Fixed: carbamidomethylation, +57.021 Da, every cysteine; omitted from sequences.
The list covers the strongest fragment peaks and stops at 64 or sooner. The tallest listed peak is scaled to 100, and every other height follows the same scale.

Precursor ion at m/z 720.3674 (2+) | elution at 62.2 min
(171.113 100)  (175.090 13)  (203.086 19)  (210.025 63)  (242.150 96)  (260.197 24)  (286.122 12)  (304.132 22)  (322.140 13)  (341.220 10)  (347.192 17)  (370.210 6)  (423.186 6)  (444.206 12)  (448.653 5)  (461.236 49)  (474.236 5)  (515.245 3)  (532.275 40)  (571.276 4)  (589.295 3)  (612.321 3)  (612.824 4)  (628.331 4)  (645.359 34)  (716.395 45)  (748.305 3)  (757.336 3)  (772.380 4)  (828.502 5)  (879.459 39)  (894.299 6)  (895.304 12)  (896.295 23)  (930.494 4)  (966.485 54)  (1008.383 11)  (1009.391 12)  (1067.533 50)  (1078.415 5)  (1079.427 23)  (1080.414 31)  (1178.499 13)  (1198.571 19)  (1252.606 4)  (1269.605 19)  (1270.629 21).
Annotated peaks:
* 171.113 = b2
* 175.090 = internal-AM-CO
* 203.086 = internal-AM
* 242.150 = b3
* 286.122 = internal-AMT-H2O
* 304.132 = internal-AMT
* 322.140 = internal-SYA
* 347.192 = y3
* 370.210 = internal-ALAN
* 423.186 = internal-TSYA
* 444.206 = y4-NH3
* 461.236 = y4
* 474.236 = b5
* 515.245 = y5-NH3
* 532.275 = y5
* 628.331 = y6-NH3
* 645.359 = y6
* 716.395 = y7
* 879.459 = y8
* 966.485 = y9
* 1067.533 = y10
* 1198.571 = y11
* 1252.606 = y12-NH3
* 1269.605 = y12
Leading candidate: AVAMTSYALANAEK (99%)
Elemental formula: C62H102N16O21S | Calculated monoisotopic mass: 1438.7126 Da | Intensity explained: 70% | Measured neutral mass: 1438.720 Da

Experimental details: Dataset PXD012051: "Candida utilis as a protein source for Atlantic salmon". The biological source of the sample is Salmo salar. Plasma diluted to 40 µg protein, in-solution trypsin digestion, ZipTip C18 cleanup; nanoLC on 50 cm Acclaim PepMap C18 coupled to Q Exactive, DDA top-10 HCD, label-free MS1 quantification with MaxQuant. The sample: material: blood plasma. Peptides were produced with trypsin as the protease. Mass spectrometer used: Q Exactive.